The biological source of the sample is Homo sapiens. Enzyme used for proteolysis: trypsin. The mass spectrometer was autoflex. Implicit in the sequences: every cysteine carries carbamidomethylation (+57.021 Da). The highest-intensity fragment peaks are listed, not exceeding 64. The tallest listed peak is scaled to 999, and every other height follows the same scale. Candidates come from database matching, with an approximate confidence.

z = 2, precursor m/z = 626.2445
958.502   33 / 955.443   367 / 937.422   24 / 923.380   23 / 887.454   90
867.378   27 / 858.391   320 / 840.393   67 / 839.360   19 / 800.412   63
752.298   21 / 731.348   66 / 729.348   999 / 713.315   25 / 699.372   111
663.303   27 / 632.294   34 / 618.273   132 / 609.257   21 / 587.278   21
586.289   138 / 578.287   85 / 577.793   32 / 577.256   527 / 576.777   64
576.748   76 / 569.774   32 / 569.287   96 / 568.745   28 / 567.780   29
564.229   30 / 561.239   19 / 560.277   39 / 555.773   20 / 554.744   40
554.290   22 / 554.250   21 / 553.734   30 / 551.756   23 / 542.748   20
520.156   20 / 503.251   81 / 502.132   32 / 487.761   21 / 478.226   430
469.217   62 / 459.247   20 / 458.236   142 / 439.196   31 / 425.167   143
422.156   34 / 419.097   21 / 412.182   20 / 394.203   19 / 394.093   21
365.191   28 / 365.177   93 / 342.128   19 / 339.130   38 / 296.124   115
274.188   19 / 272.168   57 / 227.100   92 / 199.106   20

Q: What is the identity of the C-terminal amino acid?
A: R, arginine.

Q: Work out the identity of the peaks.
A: [(274.19, "y2 +VR"), (503.25, "y4 +DN"), (632.29, "y5 +E"), (729.35, "y6 +P"), (365.18, "y6^2+"), (858.39, "y7 +E"), (955.44, "y8 +P"), (478.23, "y8^2+"), (542.75, "y9^2+ +E"), (394.09, "b3 +S(ph)EP"), (840.39, "y7-H2O"), (937.42, "y8-H2O"), (469.22, "y8-H2O^2+"), (296.12, "b3-H3PO4"), (425.17, "b4-H3PO4"), (577.26, "p-H3PO4^2+"), (199.11, "internal-EP-CO"), (227.10, "internal-EP"), (342.13, "internal-PED")]

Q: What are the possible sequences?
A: S(ph)EPEPEDNVR
Confidence in the match: 99%

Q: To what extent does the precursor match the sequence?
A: Referenced to the computed m/z of 626.2481, the error is -5.7 ppm.

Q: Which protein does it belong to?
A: 5'-3' exoribonuclease 2 (XRN2, Q9H0D6), residues 501 to 510.

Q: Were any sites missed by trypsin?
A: None.